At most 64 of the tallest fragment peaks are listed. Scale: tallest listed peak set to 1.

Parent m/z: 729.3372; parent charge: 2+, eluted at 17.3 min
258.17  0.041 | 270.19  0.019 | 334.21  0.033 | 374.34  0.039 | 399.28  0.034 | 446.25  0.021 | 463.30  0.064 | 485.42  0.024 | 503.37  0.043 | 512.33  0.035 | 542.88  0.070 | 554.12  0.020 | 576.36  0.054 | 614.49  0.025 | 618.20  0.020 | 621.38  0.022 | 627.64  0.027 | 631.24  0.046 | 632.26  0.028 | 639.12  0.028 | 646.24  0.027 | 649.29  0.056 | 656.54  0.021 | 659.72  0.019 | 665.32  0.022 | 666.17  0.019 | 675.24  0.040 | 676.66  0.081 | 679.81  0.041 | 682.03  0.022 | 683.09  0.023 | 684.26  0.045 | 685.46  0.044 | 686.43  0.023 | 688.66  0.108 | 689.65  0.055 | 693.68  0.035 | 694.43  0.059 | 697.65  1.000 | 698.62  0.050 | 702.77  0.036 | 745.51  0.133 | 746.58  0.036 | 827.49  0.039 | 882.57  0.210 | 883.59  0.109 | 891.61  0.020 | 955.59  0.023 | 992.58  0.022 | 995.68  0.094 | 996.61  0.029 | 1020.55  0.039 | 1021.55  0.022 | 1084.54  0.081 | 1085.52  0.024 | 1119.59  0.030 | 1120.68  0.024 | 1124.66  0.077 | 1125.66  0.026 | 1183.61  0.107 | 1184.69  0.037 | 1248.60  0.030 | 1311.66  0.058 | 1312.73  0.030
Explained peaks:
| m/z | ion |
|---|---|
| 374.34 | y3 +VQK |
| 503.37 | y4 +E |
| 745.51 | y6 +NQ |
| 882.57 | y7 +H |
| 995.68 | y8 +L |
| 1124.66 | y9 +E |
| 334.21 | b2 +(cam)-M(ox)E |
| 463.30 | b3 +E |
| 576.36 | b4 +L |
| 827.49 | b6 +HN |
| 955.59 | b7 +Q |
| 1084.54 | b8 +E |
| 1183.61 | b9 +V |
| 1311.66 | b10 +Q |
| 258.17 | y2-NH3 |
| 485.42 | y4-H2O |
| 614.49 | y5-NH3 |
| 746.58 | y6 M+1 |
| 883.59 | y7 M+1 |
| 996.61 | y8 M+1 |
| 1085.52 | b8 M+1 |
| 1125.66 | y9 M+1 |
| 1184.69 | b9 M+1 |
| 1312.73 | b10 M+1 |
Interpretation: (cam)-M(ox)EELHNQEVQK
Confidence in the match: likely
Competing matches: M(ox)E(cam)ELHNQEVQK, unlikely
The doubt is over which residue is modified.
Taxon: Mus musculus
Measured neutral mass: 1456.660 Da

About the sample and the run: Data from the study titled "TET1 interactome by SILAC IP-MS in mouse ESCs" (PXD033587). The analysed material came from Mus musculus. Recorded for this sample: material: embryonic stem cells; silac mix: empty vector IP (light) vs Tet1 FLAG IP (heavy). Proteins were subjected to digestion with trypsin. The spectra come from LTQ Orbitrap Velos, and fragmentation was by CID. Fragment m/z values are accurate only to about 0.5.